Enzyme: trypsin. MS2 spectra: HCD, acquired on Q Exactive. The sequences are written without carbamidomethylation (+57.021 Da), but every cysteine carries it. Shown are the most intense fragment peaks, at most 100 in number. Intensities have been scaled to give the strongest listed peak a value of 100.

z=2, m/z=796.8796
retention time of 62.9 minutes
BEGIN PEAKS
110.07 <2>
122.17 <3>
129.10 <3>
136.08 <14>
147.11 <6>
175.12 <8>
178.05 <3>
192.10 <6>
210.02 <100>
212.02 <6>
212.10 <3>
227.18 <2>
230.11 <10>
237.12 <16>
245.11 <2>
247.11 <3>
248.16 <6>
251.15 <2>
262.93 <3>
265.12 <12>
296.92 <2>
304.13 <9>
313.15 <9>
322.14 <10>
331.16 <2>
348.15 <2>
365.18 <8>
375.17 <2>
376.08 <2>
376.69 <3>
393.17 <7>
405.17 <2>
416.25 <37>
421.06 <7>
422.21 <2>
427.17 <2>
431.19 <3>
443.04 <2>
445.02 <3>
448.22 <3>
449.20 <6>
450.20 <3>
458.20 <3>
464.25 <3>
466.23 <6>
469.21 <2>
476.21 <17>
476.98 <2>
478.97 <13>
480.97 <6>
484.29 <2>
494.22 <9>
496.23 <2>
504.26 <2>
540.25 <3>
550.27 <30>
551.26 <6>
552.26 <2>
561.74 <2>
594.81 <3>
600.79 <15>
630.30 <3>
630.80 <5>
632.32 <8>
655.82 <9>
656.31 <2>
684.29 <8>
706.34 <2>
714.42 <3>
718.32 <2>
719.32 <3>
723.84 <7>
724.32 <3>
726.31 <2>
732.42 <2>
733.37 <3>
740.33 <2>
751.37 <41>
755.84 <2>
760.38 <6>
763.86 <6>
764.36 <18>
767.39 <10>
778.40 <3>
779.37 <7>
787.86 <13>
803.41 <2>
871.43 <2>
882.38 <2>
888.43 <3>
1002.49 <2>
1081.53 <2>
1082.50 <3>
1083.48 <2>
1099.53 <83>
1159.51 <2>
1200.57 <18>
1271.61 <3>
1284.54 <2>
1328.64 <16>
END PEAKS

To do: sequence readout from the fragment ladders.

The neutral mass is 1591.745 Da for the 2+ precursor at m/z 796.8796.

Reading from the C-terminal end, the y series starts at water plus a proton (19.018):
y1 147.11: +128.09 = K
y2 248.16: +101.05 = T
y4 416.25: +168.09 = a gap consistent with A + P
y6 632.32: +216.07 = a gap consistent with D + T, or E + S
y7 760.38: +128.06 = Q
y8 888.43: +128.05 = Q
y9 1002.49: +114.06 = N
y10 1099.53: +97.04 = P
y11 1200.57: +101.04 = T
y12 1271.61: +71.04 = A
y13 1328.64: +57.03 = G
The whole peptide (MH+) lies 264.11 above the last y ion, matching a gap consistent with T + Y

b ladder (N-terminus first), start = proton (1.007):
b2 265.12: +264.11 = a gap consistent with T + Y
b3 322.14: +57.02 = G
b4 393.17: +71.03 = A
b5 494.22: +101.05 = T

Together the steps give [264.11 Da]GATPNQQ[216.07 Da][168.09 Da]TK, with each open stretch written as its mass.

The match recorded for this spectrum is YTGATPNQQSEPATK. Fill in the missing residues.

- YT: calculated 264.111, observed 264.11
- SE: calculated 216.075, observed 216.07
- PA: calculated 168.090, observed 168.09
The peptide's calculated mass is 1591.748 Da.

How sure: 99%
Peak labels: y(10) = 1099.53; y(4) = 416.25; y(10)^2+ = 550.27; y(11) = 1200.57; b(5)-H2O = 476.21; a(2) = 237.12; y(13) = 1328.64; y(11)^2+ = 600.79; Imm-Y = 136.08; prec-H2O^2+ = 787.86; b(2) = 265.12; b(3) = 322.14; internal-TGA = 230.11; b(5) = 494.22; internal-TPN = 313.15; b(3)-H2O = 304.13; y(13)-H2O^2+ = 655.82; a(4) = 365.18; internal-PNQQSE = 684.29; y(6) = 632.32; b(4) = 393.17; y(7) = 760.38; y(2) = 248.16; a(5) = 466.23; y(1) = 147.11; y(10)-NH3 = 1082.50; y(1)-H2O = 129.10; y(8) = 888.43; b(2)-H2O = 247.11; internal-PN = 212.10; y(12) = 1271.61; b(11)-H2O = 1159.51; y(14)-H2O^2+ = 706.34; y(13)-NH3^2+ = 656.31; internal-TGAT = 331.16; y(9) = 1002.49; y(10)-H2O = 1081.53; b(4)-H2O = 375.17